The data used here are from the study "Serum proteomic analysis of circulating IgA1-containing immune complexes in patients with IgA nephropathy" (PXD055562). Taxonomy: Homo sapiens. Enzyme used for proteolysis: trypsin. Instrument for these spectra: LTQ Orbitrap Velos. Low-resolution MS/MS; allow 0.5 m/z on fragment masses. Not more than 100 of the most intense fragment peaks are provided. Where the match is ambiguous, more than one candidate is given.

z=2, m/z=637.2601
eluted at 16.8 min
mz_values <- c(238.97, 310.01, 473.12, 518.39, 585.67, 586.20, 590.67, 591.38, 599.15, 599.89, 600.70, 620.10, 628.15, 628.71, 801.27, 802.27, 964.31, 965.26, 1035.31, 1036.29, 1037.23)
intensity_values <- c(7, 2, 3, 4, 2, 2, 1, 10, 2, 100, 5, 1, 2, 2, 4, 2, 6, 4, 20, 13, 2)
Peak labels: 238.97 -> y2; 310.01 -> y3; 473.12 -> y4; 801.27 -> b7; 964.31 -> b8; 1035.31 -> b9; 599.89 -> b10(2+); 591.38 -> b10-NH3(2+); 628.15 -> precursor-H2O(2+); 802.27 -> b7 iso1; 965.26 -> b8 iso1; 1036.29 -> b9 iso1
ID: HSGEENFYAYG - 99%
PTMs: none | Error: +0.7 ppm | Explained intensity: 90% | From protein: C4b-binding protein alpha chain (C4BPA, P04003) | Organism: Homo sapiens | Specificity: one end was not made by the enzyme | Order not fixed by the main ion series: H1-F7